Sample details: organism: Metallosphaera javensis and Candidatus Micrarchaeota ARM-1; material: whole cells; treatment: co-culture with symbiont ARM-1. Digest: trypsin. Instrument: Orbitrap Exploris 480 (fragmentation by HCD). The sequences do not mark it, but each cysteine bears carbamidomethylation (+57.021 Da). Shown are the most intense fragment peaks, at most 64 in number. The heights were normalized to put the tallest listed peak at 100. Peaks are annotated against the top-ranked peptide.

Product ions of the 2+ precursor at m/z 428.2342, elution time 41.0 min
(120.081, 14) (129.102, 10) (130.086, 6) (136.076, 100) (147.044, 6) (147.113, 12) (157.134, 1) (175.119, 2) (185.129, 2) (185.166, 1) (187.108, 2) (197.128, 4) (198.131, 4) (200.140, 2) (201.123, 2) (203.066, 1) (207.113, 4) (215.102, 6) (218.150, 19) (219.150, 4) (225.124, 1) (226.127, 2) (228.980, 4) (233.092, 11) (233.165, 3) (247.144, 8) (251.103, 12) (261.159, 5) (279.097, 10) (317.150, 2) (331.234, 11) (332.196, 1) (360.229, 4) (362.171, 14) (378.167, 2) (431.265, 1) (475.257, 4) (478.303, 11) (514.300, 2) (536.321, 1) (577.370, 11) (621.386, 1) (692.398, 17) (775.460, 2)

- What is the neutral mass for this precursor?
  (m/z − 1.00728) × 2 = 854.454 Da.

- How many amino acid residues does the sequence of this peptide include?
  7 residues in total.

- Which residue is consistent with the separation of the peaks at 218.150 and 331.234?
  Here the gap is 113.084, a match for leucine or isoleucine (L/I) with its residue mass of 113.084.

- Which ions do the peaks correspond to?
  - imm. Y, 136.076
- y(2), 218.150
- y(6), 692.398
- int(DVF), 362.171
- imm. F, 120.081
- y(1), 147.113
- a(2), 251.103
- y(5), 577.370
- y(4), 478.303
- y(3), 331.234
- y(1)-18, 129.102
- b(2), 279.097
- int(VF), 247.144
- y(1)-17, 130.086
- int(DV), 215.102
- int(FL), 261.159
- int(VFL), 360.229
- int(VF-28), 219.150
- int(DVFL), 475.257
- int(FL-28), 233.165
- y(2)-18, 200.140
- int(LA), 185.129
- int(DV-28), 187.108
- b(3), 378.167
- y(2)-17, 201.123
- int(FLA), 332.196
- int(LA-28), 157.134
- int(VFLA), 431.265

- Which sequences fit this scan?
  YDVFLAK [99%]

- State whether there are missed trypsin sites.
  The peptide contains none.

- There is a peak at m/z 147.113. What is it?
  m/z 147.113: y(1), the last residue (K), charge 1+.

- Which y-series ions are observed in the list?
  y1, y2, y3, y4, y5 and y6.

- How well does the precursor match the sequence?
  The m/z should be 428.2342 in theory, so the error is 0.0 ppm.